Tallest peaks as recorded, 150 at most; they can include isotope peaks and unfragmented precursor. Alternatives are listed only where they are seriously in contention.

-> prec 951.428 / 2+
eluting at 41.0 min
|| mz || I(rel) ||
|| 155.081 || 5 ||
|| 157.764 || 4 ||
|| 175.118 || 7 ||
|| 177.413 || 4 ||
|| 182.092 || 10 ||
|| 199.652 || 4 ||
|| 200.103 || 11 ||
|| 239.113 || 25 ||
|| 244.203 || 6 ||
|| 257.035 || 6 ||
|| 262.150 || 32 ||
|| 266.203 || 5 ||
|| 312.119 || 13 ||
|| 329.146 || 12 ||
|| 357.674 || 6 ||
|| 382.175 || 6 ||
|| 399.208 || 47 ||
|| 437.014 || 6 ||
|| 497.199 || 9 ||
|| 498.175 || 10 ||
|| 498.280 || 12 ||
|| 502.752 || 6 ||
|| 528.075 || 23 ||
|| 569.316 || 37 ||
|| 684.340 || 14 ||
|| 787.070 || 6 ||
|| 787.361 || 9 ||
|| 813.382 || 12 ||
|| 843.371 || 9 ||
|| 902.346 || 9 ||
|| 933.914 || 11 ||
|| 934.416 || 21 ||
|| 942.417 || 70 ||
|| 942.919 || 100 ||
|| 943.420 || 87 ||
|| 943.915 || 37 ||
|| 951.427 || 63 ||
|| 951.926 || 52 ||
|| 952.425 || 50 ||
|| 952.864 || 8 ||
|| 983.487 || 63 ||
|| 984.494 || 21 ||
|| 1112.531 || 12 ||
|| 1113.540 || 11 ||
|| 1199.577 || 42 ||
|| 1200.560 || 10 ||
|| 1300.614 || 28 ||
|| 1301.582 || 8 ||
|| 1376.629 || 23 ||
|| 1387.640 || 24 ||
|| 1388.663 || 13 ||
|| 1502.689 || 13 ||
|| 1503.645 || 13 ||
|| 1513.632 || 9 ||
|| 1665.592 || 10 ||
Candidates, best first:
#1 QAEADSTSEGLEDAVHSR - 0.99
Formula: C75H120N24O34
Theoretical neutral mass: 1900.8399 Da
Cleavages seen: 15 of 17
Protein: Inverted formin-2 (INF2, Q27J81)
Organism: Homo sapiens
Order not shown by the fragments: Q1-A2, G10-L11
Assigned peaks: 942.92 is precursor-NH3²⁺, 943.42 is precursor-NH3²⁺ 13C, 942.42 is precursor-H2O²⁺, 983.49 is y9, 951.43 is precursor²⁺, 951.93 is precursor²⁺ 13C, 952.43 is precursor²⁺ 13C2, 399.21 is y3, 1199.58 is y11, 569.32 is y5, 943.92 is precursor-NH3²⁺ 13C2, 262.15 is y2, 1300.61 is y12, 1387.64 is y13, 984.49 is y9 13C, 684.34 is y6, 1502.69 is y14, 1503.65 is b15, 312.12 is b3-NH3, 1112.53 is y10, 498.28 is y4, 329.15 is b3, 813.38 is y7, 200.10 is b2, 1113.54 is y10 13C, 182.09 is b2-H2O, 498.18 is b5-NH3, 902.35 is b9-NH3, 787.36 is y15²⁺, 497.20 is b5-H2O, 843.37 is y16-NH3²⁺, 175.12 is y1, 382.18 is b4-H2O

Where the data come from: Sample species: Homo sapiens. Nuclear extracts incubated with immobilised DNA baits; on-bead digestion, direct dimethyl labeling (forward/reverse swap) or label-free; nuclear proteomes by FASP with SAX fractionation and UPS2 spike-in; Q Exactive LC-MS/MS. Recorded for this sample: material: peripheral blood mononuclear cell nuclear extract; treatment: none (nuclear proteome); extract: nuclear extract, FASP digest; method: label-free, SAX fractionation; fraction: SAX pH 4. Fragmentation technique: HCD.